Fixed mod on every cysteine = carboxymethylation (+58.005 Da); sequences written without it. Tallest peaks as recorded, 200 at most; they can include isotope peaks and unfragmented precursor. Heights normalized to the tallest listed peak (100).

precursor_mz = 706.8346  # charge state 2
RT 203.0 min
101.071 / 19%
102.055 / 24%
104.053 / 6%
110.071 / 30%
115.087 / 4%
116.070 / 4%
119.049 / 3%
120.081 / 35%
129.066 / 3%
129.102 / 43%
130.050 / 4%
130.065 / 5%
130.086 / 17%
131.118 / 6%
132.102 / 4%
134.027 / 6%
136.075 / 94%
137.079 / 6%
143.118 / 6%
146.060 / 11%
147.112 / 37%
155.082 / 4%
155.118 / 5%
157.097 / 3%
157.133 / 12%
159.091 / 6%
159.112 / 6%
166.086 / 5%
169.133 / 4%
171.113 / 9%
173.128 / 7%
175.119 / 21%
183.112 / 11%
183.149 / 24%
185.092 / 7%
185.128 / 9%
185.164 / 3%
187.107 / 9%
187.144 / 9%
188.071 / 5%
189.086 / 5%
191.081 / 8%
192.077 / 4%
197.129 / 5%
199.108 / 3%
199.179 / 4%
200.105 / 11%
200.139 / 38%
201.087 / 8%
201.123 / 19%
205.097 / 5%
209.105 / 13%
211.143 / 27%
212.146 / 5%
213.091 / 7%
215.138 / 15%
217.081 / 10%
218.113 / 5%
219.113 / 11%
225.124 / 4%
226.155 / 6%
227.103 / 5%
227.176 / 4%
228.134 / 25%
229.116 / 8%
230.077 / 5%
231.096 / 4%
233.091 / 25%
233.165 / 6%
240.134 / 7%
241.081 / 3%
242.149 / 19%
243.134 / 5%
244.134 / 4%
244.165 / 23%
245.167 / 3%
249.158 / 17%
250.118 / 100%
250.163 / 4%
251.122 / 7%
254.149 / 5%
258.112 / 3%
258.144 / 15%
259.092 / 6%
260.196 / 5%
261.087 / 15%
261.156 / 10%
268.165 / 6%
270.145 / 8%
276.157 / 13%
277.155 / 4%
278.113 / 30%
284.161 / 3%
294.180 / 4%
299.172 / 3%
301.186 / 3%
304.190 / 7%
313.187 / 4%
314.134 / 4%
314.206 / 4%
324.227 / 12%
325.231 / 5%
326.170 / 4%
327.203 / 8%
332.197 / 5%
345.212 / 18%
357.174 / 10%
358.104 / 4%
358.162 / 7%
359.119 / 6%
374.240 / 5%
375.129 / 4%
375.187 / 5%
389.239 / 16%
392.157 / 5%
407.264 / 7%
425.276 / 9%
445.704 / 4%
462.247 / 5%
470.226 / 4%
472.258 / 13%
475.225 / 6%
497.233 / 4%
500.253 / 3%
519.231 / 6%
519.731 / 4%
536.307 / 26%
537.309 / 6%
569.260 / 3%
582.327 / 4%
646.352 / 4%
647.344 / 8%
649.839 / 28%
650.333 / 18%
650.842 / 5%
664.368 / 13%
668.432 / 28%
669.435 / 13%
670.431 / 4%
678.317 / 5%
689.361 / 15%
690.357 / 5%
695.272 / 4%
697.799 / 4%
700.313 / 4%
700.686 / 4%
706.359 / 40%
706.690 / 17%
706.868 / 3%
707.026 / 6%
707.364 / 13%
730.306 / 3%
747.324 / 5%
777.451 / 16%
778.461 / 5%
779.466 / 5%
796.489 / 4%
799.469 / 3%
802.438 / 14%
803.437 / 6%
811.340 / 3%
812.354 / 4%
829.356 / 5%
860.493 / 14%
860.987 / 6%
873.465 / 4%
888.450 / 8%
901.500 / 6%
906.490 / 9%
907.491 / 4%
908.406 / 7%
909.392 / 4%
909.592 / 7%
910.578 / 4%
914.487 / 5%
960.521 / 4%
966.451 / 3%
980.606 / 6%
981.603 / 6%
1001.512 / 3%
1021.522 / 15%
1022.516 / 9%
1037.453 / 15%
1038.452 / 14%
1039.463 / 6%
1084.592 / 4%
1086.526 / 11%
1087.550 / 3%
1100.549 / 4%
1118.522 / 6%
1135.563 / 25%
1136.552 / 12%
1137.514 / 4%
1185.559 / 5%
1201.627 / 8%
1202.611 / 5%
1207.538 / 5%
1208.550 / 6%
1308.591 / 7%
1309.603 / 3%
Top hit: NYNDELQFLEK
P(correct): 90%
Modifications: none; Formula: C63H93N15O22; Theoretical neutral mass: 1411.6620 Da; Order not fixed by the main ion series: N1-Y2
Annotation: 101.071 Imm-Q, 102.055 Imm-E, 120.081 Imm-F, 129.102 y1-H2O, 130.086 y1-NH3, 136.075 Imm-Y, 137.079 Imm-Y isotope, 147.112 y1, 250.118 a2, 251.122 a2 isotope, 258.144 y2-H2O, 261.087 b2-NH3, 276.157 y2, 278.113 b2, 358.162 DEL internal, 359.119 NDE internal, 375.129 b3-NH3, 389.239 y3, 392.157 b3, 536.307 y4, 537.309 y4 isotope, 646.352 y5-H2O, 647.344 y5-NH3, 664.368 y5, 777.451 y6, 906.490 y7, 907.491 y7 isotope, 1021.522 y8, 1022.516 y8 isotope, 1135.563 y9, 1137.514 b9

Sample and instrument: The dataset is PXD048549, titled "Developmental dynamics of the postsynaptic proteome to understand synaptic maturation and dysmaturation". Organisms in this study: Callithrix jacchus and Mus musculus. Recorded for this sample: health: normal; time: adult; extract: postsynaptic density fraction. The protein sample was treated with trypsin for digestion. Instrument: Q Exactive HF-X, HCD.